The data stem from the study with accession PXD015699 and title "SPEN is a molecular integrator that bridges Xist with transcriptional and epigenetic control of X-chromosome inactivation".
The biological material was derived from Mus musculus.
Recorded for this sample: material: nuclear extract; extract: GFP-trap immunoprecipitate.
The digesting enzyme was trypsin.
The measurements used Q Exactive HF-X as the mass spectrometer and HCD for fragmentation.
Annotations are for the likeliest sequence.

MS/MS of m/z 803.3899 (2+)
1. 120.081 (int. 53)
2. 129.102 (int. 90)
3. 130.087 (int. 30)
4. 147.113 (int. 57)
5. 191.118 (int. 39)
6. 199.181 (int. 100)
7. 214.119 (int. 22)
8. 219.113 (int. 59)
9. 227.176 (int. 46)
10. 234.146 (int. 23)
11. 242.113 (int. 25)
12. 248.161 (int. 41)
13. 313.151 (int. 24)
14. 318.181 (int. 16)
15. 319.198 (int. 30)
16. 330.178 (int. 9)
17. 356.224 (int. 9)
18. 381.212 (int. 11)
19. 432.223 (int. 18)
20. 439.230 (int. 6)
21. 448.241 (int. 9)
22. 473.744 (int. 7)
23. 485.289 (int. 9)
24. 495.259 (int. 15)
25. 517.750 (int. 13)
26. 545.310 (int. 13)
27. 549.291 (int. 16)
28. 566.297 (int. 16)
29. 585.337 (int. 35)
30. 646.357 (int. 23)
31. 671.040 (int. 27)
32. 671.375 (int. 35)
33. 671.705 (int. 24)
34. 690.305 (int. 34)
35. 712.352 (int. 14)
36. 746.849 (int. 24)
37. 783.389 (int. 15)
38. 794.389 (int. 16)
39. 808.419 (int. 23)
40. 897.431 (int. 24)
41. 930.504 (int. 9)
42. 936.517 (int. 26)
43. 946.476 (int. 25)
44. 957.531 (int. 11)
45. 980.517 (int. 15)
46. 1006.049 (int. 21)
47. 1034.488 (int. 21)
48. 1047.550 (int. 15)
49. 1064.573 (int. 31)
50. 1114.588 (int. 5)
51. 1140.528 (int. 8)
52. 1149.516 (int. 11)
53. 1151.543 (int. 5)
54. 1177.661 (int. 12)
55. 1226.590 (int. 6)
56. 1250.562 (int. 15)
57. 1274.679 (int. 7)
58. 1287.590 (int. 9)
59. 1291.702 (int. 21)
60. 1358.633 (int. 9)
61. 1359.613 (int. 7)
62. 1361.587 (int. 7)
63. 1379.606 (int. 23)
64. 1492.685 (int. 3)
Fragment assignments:
| m/z | ion |
|---|---|
| 129.102 | y1-H2O |
| 130.087 | y1-NH3 |
| 147.113 | y1 |
| 199.181 | a2 |
| 227.176 | b2 |
| 248.161 | y2 |
| 319.198 | y3 |
| 356.224 | b3 |
| 448.241 | y4 |
| 517.750 | y9²⁺ |
| 549.291 | y5 |
| 690.305 | y12²⁺ |
| 712.352 | y6 |
| 746.849 | y13²⁺ |
| 783.389 | y7 |
| 794.389 | p-H2O²⁺ |
| 897.431 | y8 |
| 1034.488 | y9 |
| 1140.528 | b10-H2O |
| 1149.516 | y10 |
| 1250.562 | y11 |
| 1287.590 | b11 |
| 1358.633 | b12 |
| 1361.587 | y12-H2O |
| 1379.606 | y12 |
| 1492.685 | y13 |
Match: IIETDHNAYTEATK
Confidence in the match: 99%
Formula: C69H108N18O26
Mass error: -1.8 ppm
Intensity explained: 47%
Bonds covered: 13 of 13
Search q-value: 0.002
Protein match: Splicing factor 3B subunit 3 (Sf3b3, Q921M3)
Protein positions: 799-812
Protein's organism: Mus musculus